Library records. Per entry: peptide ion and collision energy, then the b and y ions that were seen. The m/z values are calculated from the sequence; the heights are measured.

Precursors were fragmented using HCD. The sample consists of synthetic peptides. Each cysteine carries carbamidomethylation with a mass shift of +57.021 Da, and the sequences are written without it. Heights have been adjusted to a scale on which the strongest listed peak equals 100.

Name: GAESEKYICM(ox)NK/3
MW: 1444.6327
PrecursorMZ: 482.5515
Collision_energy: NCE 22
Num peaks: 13
129.066 26 b2
258.108 4 b3
284.615 2 y4 2+
341.157 2 y5 2+
408.191 2 y3
486.736 5 y7 2+
551.257 8 y8 2+
568.222 16 y4
594.773 67 y9 2+
659.294 100 y10 2+
681.306 3 y5
765.341 4 b7
844.369 2 y6

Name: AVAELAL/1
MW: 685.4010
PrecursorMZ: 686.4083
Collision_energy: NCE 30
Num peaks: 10
132.102 2 y1
171.113 21 b2
203.139 8 y2
242.150 36 b3
316.223 12 y3
371.193 100 b4
445.266 11 y4
484.277 89 b5
516.303 10 y5
555.314 82 b6

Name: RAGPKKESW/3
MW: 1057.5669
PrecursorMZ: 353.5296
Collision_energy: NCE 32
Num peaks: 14
205.097 25 y1
228.146 10 b2
255.661 2 b5 2+
285.167 100 b3
292.129 7 y2
319.708 13 b6 2+
382.220 16 b4
384.230 26 b7 2+
387.711 2 y6 2+
427.746 15 b8 2+
510.315 47 b5
549.267 6 y4
638.410 10 b6
677.362 5 y5

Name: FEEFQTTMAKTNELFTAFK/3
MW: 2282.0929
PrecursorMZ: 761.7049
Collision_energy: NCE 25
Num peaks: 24
147.113 6 y1
277.118 42 b2
294.181 6 y2
365.218 3 y3
406.161 14 b3
466.266 5 y4
553.229 3 b4
599.827 5 y10 2+
613.334 4 y5
635.346 3 y11 2+
700.866 9 y12 2+
726.419 3 y6
751.390 18 y13 2+
801.913 37 y14 2+
855.461 5 y7
865.943 26 y15 2+
939.477 40 y16 2+
969.504 4 y8
1003.998 100 y17 2+
1068.520 23 y18 2+
1069.001 14 b18 2+
1070.552 8 y9
1198.647 3 y10
1269.684 4 y11

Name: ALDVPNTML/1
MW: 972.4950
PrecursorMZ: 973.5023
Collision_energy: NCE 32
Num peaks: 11
185.128 15 b2
263.142 6 y2
300.155 77 b3
364.190 7 y3
399.224 8 b4
478.233 5 y4
496.277 2 b5
575.286 100 y5
674.354 5 y6
711.367 2 b7
842.408 2 b8

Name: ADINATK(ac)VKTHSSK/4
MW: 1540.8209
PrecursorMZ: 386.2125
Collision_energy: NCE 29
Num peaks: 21
147.113 51 y1
187.071 42 b2
234.145 22 y2
321.177 28 y3
344.193 8 y6 2+
353.205 3 y9 3+
376.884 2 y10 3+
393.727 12 y7 2+
414.198 21 b4
458.236 15 y4
478.780 53 y8 2+
485.235 3 b5
529.304 86 y9 2+
559.283 32 y5
564.822 66 y10 2+
621.844 100 y11 2+
687.378 42 y6
698.365 7 b13 2+
786.447 40 y7
956.552 18 y8
1057.600 13 y9

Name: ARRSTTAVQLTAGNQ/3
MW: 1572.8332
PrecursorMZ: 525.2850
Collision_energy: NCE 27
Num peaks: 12
147.076 34 y1
261.119 8 y2
318.141 3 y3
389.178 2 y4
422.243 6 b8 2+
486.273 28 b9 2+
490.226 1 y5
542.815 38 b10 2+
593.339 66 b11 2+
628.857 64 b12 2+
657.368 74 b13 2+
714.389 100 b14 2+